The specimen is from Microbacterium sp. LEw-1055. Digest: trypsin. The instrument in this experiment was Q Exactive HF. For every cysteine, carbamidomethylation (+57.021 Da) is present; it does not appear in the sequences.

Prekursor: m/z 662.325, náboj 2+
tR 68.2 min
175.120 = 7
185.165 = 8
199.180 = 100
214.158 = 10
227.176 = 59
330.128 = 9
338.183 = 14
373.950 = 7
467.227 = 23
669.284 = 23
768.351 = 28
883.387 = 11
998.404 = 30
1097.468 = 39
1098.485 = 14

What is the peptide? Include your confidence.
#1 LLVDDVSDEYR (prob. 99%)

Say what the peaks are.
y1 (175.120), y2 (338.183), y3 (467.227), y5 (669.284), y6 (768.351), y7 (883.387), y8 (998.404), y9 (1097.468), b2 (227.176), a2 (199.180), internal VDD (330.128)

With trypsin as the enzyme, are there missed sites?
No, none.

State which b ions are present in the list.
b2.

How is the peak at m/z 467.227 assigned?
m/z 467.227 represents y3, namely the last 3 residues (EYR), charge 1+.

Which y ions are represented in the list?
y1, y2, y3, y5, y6, y7, y8 and y9.